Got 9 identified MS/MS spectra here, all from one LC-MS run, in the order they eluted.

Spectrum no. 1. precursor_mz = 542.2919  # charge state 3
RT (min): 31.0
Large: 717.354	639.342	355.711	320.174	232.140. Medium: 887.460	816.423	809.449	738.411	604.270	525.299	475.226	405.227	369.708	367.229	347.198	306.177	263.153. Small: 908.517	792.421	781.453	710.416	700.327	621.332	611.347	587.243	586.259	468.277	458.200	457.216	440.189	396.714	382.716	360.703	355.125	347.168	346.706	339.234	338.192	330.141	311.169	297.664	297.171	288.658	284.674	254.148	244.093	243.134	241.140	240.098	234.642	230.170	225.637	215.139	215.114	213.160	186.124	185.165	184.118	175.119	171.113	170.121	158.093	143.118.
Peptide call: (+229.16)-HTGNVAVLEQDGR
Assignment confidence: 99%
Not ruled out: none found
Bond coverage: 12 of 12; Precursor neutral mass: 1623.854 Da
Explained peaks: 320.174 b4^2 | 639.342 b4 | 232.140 y2 | 717.354 y6 | 369.708 b5^2 | 816.423 y7 | 604.270 y5 | 367.229 b1 | 809.449 b6 | 887.460 y8 | 475.226 y4 | 405.227 b6^2 | 738.411 b5 | 525.299 b3 | 263.153 b3^2 | 710.416 a5 | 230.170 tag ion | 254.148 b3-H2O^2 | 611.347 a4 | 458.200 y4-NH3 | 586.259 y5-H2O | 158.093 y1-NH3 | 311.169 b4-H2O^2 | 468.277 b2 | 347.168 y3 | 175.119 y1 | 234.642 b2^2 | 225.637 b2-H2O^2 | 185.165 VL-CO internal | 330.141 y3-NH3 | 339.234 a1 | 215.114 y2-NH3 | 215.139 LE-CO internal | 243.134 LE internal | 908.517 b7 | 143.118 VA-CO internal | 621.332 b4-H2O | 171.113 VA internal | 457.216 y4-H2O | 213.160 VL internal | 781.453 a6 | 700.327 y6-NH3 | 184.118 b1^2 | 244.093 QD internal | 396.714 b6-NH3^2 | 360.703 b5-H2O^2 | 792.421 b6-NH3 | 587.243 y5-NH3

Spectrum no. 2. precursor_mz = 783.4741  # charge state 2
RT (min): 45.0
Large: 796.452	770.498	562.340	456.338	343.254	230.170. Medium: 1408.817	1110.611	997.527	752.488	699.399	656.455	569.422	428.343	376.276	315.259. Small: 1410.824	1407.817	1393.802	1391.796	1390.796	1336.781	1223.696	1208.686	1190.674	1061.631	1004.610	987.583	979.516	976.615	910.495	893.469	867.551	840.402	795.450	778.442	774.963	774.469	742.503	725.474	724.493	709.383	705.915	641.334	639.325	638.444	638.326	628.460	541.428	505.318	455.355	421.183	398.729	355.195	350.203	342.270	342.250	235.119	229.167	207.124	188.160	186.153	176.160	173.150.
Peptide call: (+229.16)-LIISNPHGEK(+229.16)
Assignment confidence: 99%
Not ruled out: none found
Bond coverage: 9 of 9; Precursor neutral mass: 1564.934 Da
Explained peaks: 796.452 y5 | 230.170 tag ion | 343.254 b1 | 456.338 b2 | 562.340 y3 | 770.498 b5 | 569.422 b3 | 315.259 a1 | 656.455 b4 | 376.276 y1 | 997.527 y7 | 699.399 y4 | 1110.611 y8 | 428.343 a2 | 752.488 b5-H2O | 742.503 a5 | 505.318 y2 | 1223.696 y9 | 910.495 y6 | 638.444 b4-H2O | 1004.610 b7 | 774.963 parent-NH3^2 | 778.442 y5-H2O | 541.428 a3 | 235.119 PH internal | 976.615 a7 | 1190.674 b9 | 867.551 b6 | 774.469 parent-H2O^2 | 421.183 PHGE internal | 893.469 y6-NH3 | 207.124 PH-CO internal | 628.460 a4 | 398.729 y5^2 | 1061.631 b8 | 979.516 y7-H2O | 987.583 b7-NH3

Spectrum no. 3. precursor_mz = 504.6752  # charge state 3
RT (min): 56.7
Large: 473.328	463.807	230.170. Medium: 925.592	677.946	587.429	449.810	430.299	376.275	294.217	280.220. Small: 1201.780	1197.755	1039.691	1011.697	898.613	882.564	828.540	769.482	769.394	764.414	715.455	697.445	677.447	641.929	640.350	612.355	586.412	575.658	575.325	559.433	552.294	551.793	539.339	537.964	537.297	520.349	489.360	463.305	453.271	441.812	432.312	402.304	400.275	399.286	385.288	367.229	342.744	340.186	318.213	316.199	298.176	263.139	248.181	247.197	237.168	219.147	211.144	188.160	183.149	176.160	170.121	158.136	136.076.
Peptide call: (+229.16)-K(+229.16)PIEIPK(+229.16)
Assignment confidence: 99%
Not ruled out: none found
Bond coverage: 6 of 6; Precursor neutral mass: 1511.004 Da
Explained peaks: 473.328 y2 | 463.807 b4^2 | 230.170 tag ion | 376.275 y1 | 925.592 y6 | 294.217 b1^2 | 587.429 b1 | 520.349 b5^2 | 586.412 y3 | 340.186 PIE internal | 715.455 y4 | 399.286 b3^2 | 1039.691 b5 | 183.149 PI-CO internal | 559.433 a1 | 237.168 y2^2 | 211.144 PI internal | 697.445 y4-H2O | 342.744 b2^2 | 828.540 y5 | 1011.697 a5 | 453.271 PIEI internal

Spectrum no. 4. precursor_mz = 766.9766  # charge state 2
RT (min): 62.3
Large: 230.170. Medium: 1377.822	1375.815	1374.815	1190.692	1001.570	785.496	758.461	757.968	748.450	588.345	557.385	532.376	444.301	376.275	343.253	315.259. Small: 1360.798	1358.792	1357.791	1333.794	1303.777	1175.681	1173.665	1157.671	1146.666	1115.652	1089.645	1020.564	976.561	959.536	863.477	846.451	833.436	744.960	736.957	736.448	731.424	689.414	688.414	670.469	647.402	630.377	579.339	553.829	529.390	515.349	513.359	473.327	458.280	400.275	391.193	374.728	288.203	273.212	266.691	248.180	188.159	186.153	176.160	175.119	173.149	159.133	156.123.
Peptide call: (+229.16)-LTLLDTDRK(+229.16)
Assignment confidence: 99%
Not ruled out: none found
Bond coverage: 8 of 8; Precursor neutral mass: 1531.939 Da
Explained peaks: 230.170 tag ion | 758.461 parent-NH3^2 | 748.450 y4 | 532.376 y2 | 376.275 y1 | 785.496 b5 | 343.253 b1 | 315.259 a1 | 1190.692 y8 | 1001.570 b7 | 444.301 b2 | 557.385 b3 | 757.968 parent-H2O^2 | 515.349 y2-NH3 | 670.469 b4 | 374.728 y4^2 | 976.561 y6 | 731.424 y4-NH3 | 1089.645 y7 | 863.477 y5 | 846.451 y5-NH3 | 1173.665 y8-NH3 | 529.390 a3 | 1157.671 b8 | 579.339 b8^2 | 959.536 y6-NH3 | 630.377 y3-NH3 | 647.402 y3

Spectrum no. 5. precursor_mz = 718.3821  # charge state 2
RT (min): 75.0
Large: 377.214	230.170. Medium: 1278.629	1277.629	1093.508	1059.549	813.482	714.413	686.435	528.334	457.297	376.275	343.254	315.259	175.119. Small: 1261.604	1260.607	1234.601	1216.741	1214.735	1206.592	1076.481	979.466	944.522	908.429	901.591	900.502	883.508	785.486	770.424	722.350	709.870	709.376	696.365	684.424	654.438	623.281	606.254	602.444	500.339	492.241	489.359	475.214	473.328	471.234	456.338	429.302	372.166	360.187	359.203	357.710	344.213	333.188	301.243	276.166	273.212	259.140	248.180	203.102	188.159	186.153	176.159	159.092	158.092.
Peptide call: (+229.16)-INAWVMDTTR
Assignment confidence: 99%
Not ruled out: none found
Bond coverage: 9 of 9; Precursor neutral mass: 1434.750 Da
Explained peaks: 230.170 tag ion | 377.214 y3 | 714.413 b4 | 528.334 b3 | 175.119 y1 | 315.259 a1 | 343.254 b1 | 1093.508 y9 | 813.482 b5 | 457.297 b2 | 1059.549 b7 | 159.092 Imm-W | 500.339 a3 | 979.466 y8 | 908.429 y7 | 372.166 NAW internal | 259.140 y2-NH3 | 158.092 y1-NH3 | 722.350 y6 | 623.281 y5 | 944.522 b6 | 276.166 y2 | 492.241 y4 | 1076.481 y9-NH3 | 709.870 parent-NH3^2 | 471.234 NAWV internal | 475.214 y4-NH3 | 360.187 y3-NH3 | 709.376 parent-H2O^2 | 203.102 TT internal | 606.254 y5-NH3 | 429.302 a2 | 359.203 y3-H2O | 785.486 a5

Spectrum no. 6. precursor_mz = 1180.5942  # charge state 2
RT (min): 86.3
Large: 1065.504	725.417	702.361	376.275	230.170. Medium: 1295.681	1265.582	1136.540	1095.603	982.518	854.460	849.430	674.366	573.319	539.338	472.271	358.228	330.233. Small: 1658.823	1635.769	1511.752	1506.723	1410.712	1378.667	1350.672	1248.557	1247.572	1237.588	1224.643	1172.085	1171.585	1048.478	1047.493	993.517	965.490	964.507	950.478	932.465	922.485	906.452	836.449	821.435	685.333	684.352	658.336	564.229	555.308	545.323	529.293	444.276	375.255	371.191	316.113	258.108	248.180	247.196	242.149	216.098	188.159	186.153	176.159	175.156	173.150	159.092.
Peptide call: (+229.16)-QNTEFTDAEIQEWYK(+229.16)
Assignment confidence: 99%
Not ruled out: none found
Bond coverage: 14 of 14; Precursor neutral mass: 2359.174 Da
Explained peaks: 230.170 tag ion | 1065.504 b7 | 376.275 y1 | 702.361 b4 | 725.417 y3 | 539.338 y2 | 1265.582 b9 | 358.228 b1 | 472.271 b2 | 854.460 y4 | 849.430 b5 | 573.319 b3 | 330.233 a1 | 982.518 y5 | 1136.540 b8 | 674.366 a4 | 1095.603 y6 | 1295.681 y8 | 950.478 b6 | 1378.667 b10 | 545.323 a3 | 821.435 a5 | 1237.588 a9 | 1506.723 b11 | 1635.769 b12 | 1172.085 parent-NH3^2 | 444.276 a2 | 1048.478 b7-NH3 | 1248.557 b9-NH3 | 159.092 Imm-W | 258.108 QE internal | 965.490 y5-NH3 | 1511.752 y10 | 836.449 y4-H2O | 1224.643 y7 | 1247.572 b9-H2O | 1410.712 y9 | 1658.823 y11 | 684.352 b4-H2O | 1047.493 b7-H2O | 371.191 EIQ internal | 685.333 b4-NH3 | 1171.585 parent-H2O^2 | 922.485 a6 | 216.098 NT internal | 316.113 DAE internal | 1350.672 a10 | 932.465 b6-H2O | 242.149 IQ internal | 964.507 y5-H2O | 555.308 b3-H2O

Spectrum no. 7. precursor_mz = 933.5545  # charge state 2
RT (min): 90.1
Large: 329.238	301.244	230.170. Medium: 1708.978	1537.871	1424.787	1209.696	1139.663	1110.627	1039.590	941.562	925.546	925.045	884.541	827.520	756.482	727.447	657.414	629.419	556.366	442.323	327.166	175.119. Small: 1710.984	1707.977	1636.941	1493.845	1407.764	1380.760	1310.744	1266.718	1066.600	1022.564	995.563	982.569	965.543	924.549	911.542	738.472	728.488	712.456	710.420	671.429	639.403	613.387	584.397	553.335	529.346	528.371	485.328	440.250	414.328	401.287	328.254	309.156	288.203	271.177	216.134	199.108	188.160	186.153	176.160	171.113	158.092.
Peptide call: (+229.16)-VLNTVAGGPTPTQLLR
Assignment confidence: 99%
Not ruled out: none found
Bond coverage: 13 of 15; Precursor neutral mass: 1865.094 Da
Explained peaks: 230.170 tag ion | 329.238 b1 | 301.244 a1 | 657.414 b4 | 1110.627 y11 | 556.366 b3 | 442.323 b2 | 756.482 b5 | 1039.590 y10 | 827.520 b6 | 175.119 y1 | 941.562 b8 | 1537.871 y15 | 925.546 y8 | 1424.787 y14 | 1209.696 y12 | 629.419 a4 | 884.541 b7 | 727.447 y6 | 1139.663 b10 | 327.166 PTQ internal | 925.045 parent-NH3^2 | 1310.744 y13 | 982.569 y9 | 728.488 a5 | 440.250 PTQL internal | 710.420 y6-NH3 | 309.156 PTQ-H2O internal | 639.403 b4-H2O | 738.472 b5-H2O | 414.328 a2 | 924.549 parent-H2O^2 | 528.371 a3 | 171.113 VA internal | 199.108 PT internal | 529.346 y4 | 288.203 y2 | 553.335 PTQLL internal | 1022.564 y10-NH3 | 401.287 y3 | 271.177 y2-NH3 | 1407.764 y14-NH3 | 965.543 y9-NH3 | 158.092 y1-NH3

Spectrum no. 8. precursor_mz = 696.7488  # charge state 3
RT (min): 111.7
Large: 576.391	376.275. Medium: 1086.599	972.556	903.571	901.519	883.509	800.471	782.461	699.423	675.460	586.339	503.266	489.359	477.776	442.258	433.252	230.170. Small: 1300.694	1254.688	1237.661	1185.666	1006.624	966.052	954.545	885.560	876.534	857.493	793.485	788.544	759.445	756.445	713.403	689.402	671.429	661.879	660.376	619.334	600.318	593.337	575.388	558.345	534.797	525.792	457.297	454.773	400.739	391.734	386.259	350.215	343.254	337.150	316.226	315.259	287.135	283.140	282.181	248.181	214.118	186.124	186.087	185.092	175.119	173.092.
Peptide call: (+229.16)-ASDPIQQLFLDK(+229.16)VR
Assignment confidence: 90%
Not ruled out: none found
Bond coverage: 6 of 13; Precursor neutral mass: 2087.225 Da
Explained peaks: 230.170 tag ion | 503.266 b3 | 793.485 y11^2 | 713.403 b5 | 175.119 y1 | 600.318 b4 | 316.226 y3^2 | 1006.624 y6

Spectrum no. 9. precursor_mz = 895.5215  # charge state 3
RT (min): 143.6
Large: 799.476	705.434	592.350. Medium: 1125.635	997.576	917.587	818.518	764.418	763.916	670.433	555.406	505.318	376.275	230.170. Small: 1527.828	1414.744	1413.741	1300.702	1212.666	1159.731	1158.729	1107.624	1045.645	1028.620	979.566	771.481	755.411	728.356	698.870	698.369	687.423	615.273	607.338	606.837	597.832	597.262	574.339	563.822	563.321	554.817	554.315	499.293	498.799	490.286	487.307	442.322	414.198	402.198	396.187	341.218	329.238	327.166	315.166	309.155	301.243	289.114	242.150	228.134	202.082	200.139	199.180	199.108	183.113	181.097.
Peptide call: (+229.16)-VLLDEPTQSSNILQVLLSEK(+229.16)
Assignment confidence: 99%
Not ruled out: none found
Bond coverage: 17 of 19; Precursor neutral mass: 2683.543 Da
Explained peaks: 799.476 b5 | 592.350 y3 | 705.434 y4 | 670.433 b4 | 818.518 y5 | 376.275 y1 | 505.318 y2 | 230.170 tag ion | 997.576 b7 | 917.587 y6 | 555.406 b3 | 1125.635 b8 | 442.322 b2 | 329.238 b1 | 1414.744 b11 iso1 | 1045.645 y7 | 242.150 LQ internal | 327.166 PTQ internal | 1413.741 b11 | 1158.729 y8 | 1159.731 y8 iso1 | 341.218 NIL internal | 771.481 a5 | 200.139 NI-CO internal | 228.134 NI internal | 309.155 PTQ-H2O internal | 979.566 b7-H2O | 181.097 PT-H2O internal | 1212.666 b9 | 402.198 SSNI internal | 301.243 a1 | 202.082 SN internal | 615.273 PTQSSN internal | 315.166 SNI internal | 1028.620 y7-NH3 | 289.114 SSN internal | 574.339 y3-H2O | 414.198 PTQS internal | 487.307 y2-H2O | 1107.624 b8-H2O | 199.108 PT internal | 687.423 y4-H2O

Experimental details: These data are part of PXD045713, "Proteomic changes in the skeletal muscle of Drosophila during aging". The sample is from Drosophila melanogaster. The sample: run type: fraction series; strain: w1118; material: thorax (skeletal muscle), male; mixed conditions: age 1 week and 8 weeks; fraction: 6. Proteolysis was carried out with trypsin. Note that the data were acquired on Orbitrap Fusion with HCD fragmentation.